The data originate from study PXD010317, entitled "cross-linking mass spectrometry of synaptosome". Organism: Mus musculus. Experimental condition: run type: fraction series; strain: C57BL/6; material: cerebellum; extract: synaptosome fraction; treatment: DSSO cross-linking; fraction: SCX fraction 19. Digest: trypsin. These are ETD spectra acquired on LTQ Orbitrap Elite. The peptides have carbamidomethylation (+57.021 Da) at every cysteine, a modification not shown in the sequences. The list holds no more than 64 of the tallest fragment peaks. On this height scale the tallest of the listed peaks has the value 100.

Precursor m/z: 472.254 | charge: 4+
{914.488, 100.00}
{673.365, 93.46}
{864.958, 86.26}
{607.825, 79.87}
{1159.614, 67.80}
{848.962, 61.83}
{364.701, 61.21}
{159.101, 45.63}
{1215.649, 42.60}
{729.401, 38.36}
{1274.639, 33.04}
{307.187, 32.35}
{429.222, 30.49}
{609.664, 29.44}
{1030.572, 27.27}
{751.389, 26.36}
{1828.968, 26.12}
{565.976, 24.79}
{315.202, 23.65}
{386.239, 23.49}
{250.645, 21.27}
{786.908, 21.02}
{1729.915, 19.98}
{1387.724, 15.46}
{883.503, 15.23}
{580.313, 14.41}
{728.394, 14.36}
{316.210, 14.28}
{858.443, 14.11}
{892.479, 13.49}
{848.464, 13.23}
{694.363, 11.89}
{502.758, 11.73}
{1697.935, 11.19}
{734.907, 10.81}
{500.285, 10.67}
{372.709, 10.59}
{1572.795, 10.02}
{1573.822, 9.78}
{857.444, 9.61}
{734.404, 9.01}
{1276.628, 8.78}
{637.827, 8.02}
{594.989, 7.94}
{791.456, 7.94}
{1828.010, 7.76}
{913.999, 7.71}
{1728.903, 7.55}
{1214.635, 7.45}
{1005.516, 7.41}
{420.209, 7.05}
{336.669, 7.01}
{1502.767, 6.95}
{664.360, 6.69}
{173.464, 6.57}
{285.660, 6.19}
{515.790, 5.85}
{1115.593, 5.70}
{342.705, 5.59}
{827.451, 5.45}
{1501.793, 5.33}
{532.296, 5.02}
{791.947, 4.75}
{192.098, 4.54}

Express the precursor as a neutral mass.
Result 1884.987 Da; calc: (m/z − 1.00728) × 4.

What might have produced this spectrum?
1. SSDIRPLPFEDLNARR	99%

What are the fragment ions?
* 159.101 = z1
* 315.202 = z2
* 386.239 = z3
* 500.285 = z4
* 250.645 = z4(2+)
* 307.187 = z5(2+)
* 728.394 = z6
* 364.701 = z6(2+)
* 857.444 = z7
* 429.222 = z7(2+)
* 502.758 = z8(2+)
* 1214.635 = z10
* 607.825 = z10(2+)
* 734.404 = z12(2+)
* 848.464 = z14(2+)
* 565.976 = z14(3+)
* 594.989 = z15(3+)
* 192.098 = c2
* 420.209 = c4
* 673.365 = c6
* 883.503 = c8
* 1030.572 = c9
* 515.790 = c9(2+)
* 1159.614 = c10
* 580.313 = c10(2+)
* 1274.639 = c11
* 637.827 = c11(2+)
* 1387.724 = c12
* 694.363 = c12(2+)
* 751.389 = c13(2+)
* 1572.795 = c14
* 786.908 = c14(2+)
* 1728.903 = c15
* 864.958 = c15(2+)
* 316.210 = z2+H
* 729.401 = z6+H
* 858.443 = z7+H
* 1005.516 = z8+H
* 1215.649 = z10+H
* 734.907 = z12(2+) isotope